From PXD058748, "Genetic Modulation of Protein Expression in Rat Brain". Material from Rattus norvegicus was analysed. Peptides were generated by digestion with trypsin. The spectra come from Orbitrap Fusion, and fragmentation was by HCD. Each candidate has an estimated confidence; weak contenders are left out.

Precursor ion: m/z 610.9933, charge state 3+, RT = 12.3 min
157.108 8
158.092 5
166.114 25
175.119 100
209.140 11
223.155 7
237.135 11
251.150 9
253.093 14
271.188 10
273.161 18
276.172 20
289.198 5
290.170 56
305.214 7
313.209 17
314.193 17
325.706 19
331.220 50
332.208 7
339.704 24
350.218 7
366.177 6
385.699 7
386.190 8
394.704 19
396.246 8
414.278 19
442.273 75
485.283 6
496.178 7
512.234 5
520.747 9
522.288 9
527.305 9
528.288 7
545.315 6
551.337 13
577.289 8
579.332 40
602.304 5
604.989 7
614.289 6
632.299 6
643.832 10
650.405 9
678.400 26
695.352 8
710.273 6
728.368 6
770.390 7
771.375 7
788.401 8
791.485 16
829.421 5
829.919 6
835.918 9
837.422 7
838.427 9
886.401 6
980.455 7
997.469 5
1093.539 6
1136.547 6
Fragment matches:
157.11 → y(1)-H2O
158.09 → y(1)-NH3
166.11 → y(2)++
175.12 → y(1)
209.14 → internal HV-CO
223.16 → internal LH-CO
237.14 → internal HV
251.15 → internal LH
253.09 → internal HD
273.16 → y(4)++
290.17 → b(2)++
305.21 → cleaved tag
313.21 → y(2)-H2O
314.19 → y(2)-NH3
331.22 → y(2)
339.70 → b(3)++
350.22 → internal HVL
366.18 → internal LHD
385.70 → y(6)-H2O++
386.19 → y(6)-NH3++
394.70 → y(6)++
396.25 → b(4)++
414.28 → a(1)
442.27 → b(1)
496.18 → internal HDQD
512.23 → y(8)-NH3++
520.75 → y(8)++
522.29 → b(6)++
527.31 → y(4)-H2O
528.29 → y(4)-NH3
545.32 → y(4)
551.34 → a(2)
577.29 → y(9)++
579.33 → b(2)
604.99 → p-H2O+++
643.83 → b(8)++
650.41 → a(3)
678.40 → b(3)
695.35 → y(11)++
770.39 → y(6)-H2O
771.38 → y(6)-NH3
788.40 → y(6)
791.49 → b(4)
886.40 → y(7)-NH3
1136.55 → y(9)-NH3
Peptide: [+304.2071]-HHVLHDQDVDRR (99%)
Molecular formula: C71[13C]7H124N26[15N]2O23 | Theoretical neutral mass: 1829.9570 Da | Mass error: +0.6 ppm | Explained intensity: 83% | Backbone bonds with an ion: 8 of 11 | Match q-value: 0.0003 | From protein: 2-oxoglutarate dehydrogenase-like, mitochondrial (Ogdhl, D3ZQD3) | Protein positions: 674-685 | Species: Rattus norvegicus | Measured neutral mass: 1829.958 Da | Residues whose order the peaks leave open: H5-D6, Q7-D8, V9-D10